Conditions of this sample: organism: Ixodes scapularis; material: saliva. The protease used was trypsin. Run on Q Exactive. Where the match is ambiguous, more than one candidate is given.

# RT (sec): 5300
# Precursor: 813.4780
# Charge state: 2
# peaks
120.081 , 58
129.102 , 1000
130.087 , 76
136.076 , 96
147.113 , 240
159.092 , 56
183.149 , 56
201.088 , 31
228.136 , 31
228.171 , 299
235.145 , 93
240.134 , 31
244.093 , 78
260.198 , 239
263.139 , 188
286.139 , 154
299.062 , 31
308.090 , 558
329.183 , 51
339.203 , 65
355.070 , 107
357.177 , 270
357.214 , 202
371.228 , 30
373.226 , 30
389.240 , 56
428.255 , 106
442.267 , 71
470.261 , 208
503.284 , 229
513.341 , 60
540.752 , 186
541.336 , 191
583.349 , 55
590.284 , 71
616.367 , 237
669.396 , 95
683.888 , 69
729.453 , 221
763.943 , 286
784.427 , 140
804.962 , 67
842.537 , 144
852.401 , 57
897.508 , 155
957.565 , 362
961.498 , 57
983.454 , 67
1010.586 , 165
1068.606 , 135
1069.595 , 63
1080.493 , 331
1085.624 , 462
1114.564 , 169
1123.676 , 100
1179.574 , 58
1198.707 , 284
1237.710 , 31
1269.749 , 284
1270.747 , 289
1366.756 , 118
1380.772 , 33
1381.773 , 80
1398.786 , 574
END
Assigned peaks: {"y1-H2O": 129.102, "y12": 1398.786, "y9": 1085.624, "y8": 957.565, "b2": 228.171, "y11 isotope": 1270.747, "y13 2+": 763.943, "y11": 1269.749, "y10": 1198.707, "internal LQD": 357.177, "y1": 147.113, "y2": 260.198, "y5": 616.367, "y4": 503.284, "y6": 729.453, "internal LQDI": 470.261, "b3": 357.214, "b5": 541.336, "b9": 1010.586, "b8": 897.508, "y7": 842.537, "b7": 784.427, "y9-NH3": 1068.606, "b12": 1366.756, "b4": 428.255, "b10": 1123.676, "b6": 669.396, "y12-NH3": 1381.773, "internal QD": 244.093, "y1-NH3": 130.087, "internal KEAL": 442.267, "b12 2+": 683.888, "precursor-NH3 2+": 804.962, "b3-H2O": 339.203, "a5": 513.341, "y3": 389.240, "internal KEA": 329.183, "y12-H2O": 1380.772, "b11": 1237.710, "internal LN": 228.136, "internal EA": 201.088, "y3-H2O": 371.228}
Possible sequences:
1. VKEALQDILLNEIK (confidence 99%)
Calculated mass: 1624.9400 Da | Precursor error: +0.9 ppm | Share of listed intensity explained: 75% | Cleavages seen: 13 of 13 | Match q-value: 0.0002 | Organism: Ixodes scapularis